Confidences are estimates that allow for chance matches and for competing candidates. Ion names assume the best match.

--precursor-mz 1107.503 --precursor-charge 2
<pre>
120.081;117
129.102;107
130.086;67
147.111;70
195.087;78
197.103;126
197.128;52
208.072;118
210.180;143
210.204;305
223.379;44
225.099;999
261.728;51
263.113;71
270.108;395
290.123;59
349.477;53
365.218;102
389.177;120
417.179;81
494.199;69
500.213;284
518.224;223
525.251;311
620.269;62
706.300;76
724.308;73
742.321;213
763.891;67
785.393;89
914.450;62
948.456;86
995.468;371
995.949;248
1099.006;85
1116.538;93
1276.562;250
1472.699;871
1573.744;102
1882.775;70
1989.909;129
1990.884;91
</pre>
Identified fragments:
mz,ion
225.099,b2+
1472.699,y12+
270.108,internal PGD
995.468,y17++
525.251,y4+
1276.562,y10+
518.224,internal PGDFT
742.321,b7+
1989.909,y17+
197.103,a2+
120.081,imm(F)
129.102,y1-H2O+
365.218,y3+
1573.744,y13+
1116.538,y9+
785.393,y6+
1099.006,precursor-NH3++
417.179,internal PGDF
706.300,b13-H2O++
724.308,b7-H2O+
147.111,y1+
494.199,b5+
130.086,y1-NH3+
914.450,y7+
197.128,internal PV
Best hit: SHPGDFTPVC(+57.02)TTEFLC(+57.02)FAK (confidence 0.99)
Modified residues: carbamidomethylation on C10 and carbamidomethylation on C16
Monoisotopic mass: 2212.9922 Da
Share of listed intensity explained: 72%
Bond coverage: 11 of 18
Taxon: Clostridioides difficile
Precursor neutral mass: 2212.991 Da

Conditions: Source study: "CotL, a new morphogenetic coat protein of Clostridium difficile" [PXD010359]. The sample under study is from Clostridioides difficile 630. Sample conditions: strain: 630; material: spores; extract: total spore proteins, urea 8 M. Digested with trypsin. These are HCD spectra acquired on Q Exactive HF.